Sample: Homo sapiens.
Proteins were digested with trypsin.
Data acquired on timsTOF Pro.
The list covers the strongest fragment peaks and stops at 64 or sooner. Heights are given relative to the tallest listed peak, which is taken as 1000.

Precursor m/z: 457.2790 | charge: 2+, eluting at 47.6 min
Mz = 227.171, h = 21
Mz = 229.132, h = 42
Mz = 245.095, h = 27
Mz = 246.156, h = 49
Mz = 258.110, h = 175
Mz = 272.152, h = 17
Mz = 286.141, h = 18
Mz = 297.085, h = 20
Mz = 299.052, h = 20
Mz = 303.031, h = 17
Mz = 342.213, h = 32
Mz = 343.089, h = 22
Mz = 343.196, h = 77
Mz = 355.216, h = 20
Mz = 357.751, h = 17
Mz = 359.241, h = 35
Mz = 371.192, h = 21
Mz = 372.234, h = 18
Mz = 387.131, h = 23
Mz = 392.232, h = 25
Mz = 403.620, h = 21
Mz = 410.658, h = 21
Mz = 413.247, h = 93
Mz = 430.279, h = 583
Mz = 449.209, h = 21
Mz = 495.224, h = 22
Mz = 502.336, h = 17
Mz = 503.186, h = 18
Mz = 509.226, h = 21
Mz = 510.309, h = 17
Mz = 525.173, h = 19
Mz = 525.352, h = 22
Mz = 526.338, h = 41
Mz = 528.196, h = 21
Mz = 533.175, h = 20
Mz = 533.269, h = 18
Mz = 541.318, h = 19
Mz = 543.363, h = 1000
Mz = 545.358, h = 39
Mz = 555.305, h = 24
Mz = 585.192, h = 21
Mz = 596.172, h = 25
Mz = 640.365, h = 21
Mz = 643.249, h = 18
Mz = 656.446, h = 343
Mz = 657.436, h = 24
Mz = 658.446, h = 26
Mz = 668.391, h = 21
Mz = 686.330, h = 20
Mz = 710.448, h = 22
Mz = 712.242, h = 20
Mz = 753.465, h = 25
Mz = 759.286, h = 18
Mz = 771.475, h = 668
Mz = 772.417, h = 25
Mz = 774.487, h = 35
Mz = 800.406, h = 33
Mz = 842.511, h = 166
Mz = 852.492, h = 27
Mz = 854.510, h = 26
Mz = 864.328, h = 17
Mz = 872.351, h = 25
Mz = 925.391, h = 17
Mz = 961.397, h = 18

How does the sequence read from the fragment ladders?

A neutral mass of 912.543 Da follows from the precursor at m/z 457.2790 with charge 2+.

From a start of water plus a proton (19.018), the y ions read from the C-terminal end:
y2 246.156: +227.138 = maybe A + R, or L/I + N, or Q + V; order not shown
y3 359.241: +113.085 = L/I
y4 430.279: +71.038 = A
y5 543.363: +113.084 = L/I
y6 656.446: +113.083 = L/I
y7 771.475: +115.029 = D
y8 842.511: +71.036 = A
The last y ion falls 71.04 short of MH+, which corresponds to A

The b series is read from the N-terminus and starts from a proton (1.007):
b(n) 258.110: +257.103 = maybe A + W, or E + Q; order not shown
b(n) 371.192: +113.082 = L/I
b(n) 668.391: +297.199 = residues not identified by this step
Remaining mass between the last b ion and MH+ - H2O: 227.15 = maybe A + R, or K + V; order not shown

These steps get as far as AADLLAL(227.138 Da), leaving the gaps open. Mass does not tell L from I, so L stands for either.

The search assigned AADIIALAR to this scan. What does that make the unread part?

227.138: AR, 227.138 by calculation
Whole peptide: calculated 912.539 Da, measured 912.543.

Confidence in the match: firm, 99%
Identified fragments: 246.16 y2; 359.24 y3; 430.28 y4; 543.36 y5; 656.45 y6; 771.48 y7; 842.51 y8; 258.11 b3; 371.19 b4; 668.39 b7; 229.13 y2-NH3; 342.21 y3-NH3; 413.25 y4-NH3; 526.34 y5-NH3; 753.47 y7-H2O; 343.20 a4